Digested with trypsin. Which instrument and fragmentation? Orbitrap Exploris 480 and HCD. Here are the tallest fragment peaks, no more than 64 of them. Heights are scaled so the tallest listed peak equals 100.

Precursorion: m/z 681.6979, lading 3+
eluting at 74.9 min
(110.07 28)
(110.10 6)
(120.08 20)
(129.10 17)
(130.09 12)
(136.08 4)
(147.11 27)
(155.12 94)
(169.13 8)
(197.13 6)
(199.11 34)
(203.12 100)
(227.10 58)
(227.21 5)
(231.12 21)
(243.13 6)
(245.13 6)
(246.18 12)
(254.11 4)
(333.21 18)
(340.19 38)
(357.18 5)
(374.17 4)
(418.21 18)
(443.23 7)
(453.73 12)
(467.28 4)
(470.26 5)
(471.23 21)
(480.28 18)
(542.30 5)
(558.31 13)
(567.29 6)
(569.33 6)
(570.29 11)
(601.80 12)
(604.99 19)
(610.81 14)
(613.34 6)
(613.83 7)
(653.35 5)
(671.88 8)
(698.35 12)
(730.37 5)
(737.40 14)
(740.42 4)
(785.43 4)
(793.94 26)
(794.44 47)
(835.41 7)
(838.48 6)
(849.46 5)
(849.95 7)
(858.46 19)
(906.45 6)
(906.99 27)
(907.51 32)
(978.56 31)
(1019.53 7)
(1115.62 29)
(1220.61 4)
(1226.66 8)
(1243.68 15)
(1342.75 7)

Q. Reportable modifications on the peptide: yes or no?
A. None to report.

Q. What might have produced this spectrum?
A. VMPELMVQHAINSIFSVK (confident, 99%)

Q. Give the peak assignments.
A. a2 = 203.12 | int PE = 227.10 | y7 = 794.44 | int PEL = 340.19 | int PE-CO = 199.11 | y9 = 978.56 | y10 = 1115.62 | imm. H = 110.07 | y16++ = 906.99 | y1 = 147.11 | y14++ = 793.94 | b2 = 231.12 | int MPEL = 471.23 | imm. F = 120.08 | y16+++ = 604.99 | y15++ = 858.46 | y4 = 480.28 | y3 = 333.21 | y1-H2O = 129.10 | y11 = 1243.68 | y13++ = 737.40 | y10++ = 558.31 | y2 = 246.18 | int PELMVQ = 698.35 | y1-NH3 = 130.09 | b5 = 570.29 | y11-NH3 = 1226.66 | y12++ = 671.88 | y11-NH3++ = 613.83 | y12 = 1342.75 | y15-NH3++ = 849.95 | int LM = 245.13 | y11-H2O++ = 613.34 | int EL = 243.13 | a5 = 542.30 | y15-H2O++ = 849.46 | int ELM = 374.17 | y14-NH3++ = 785.43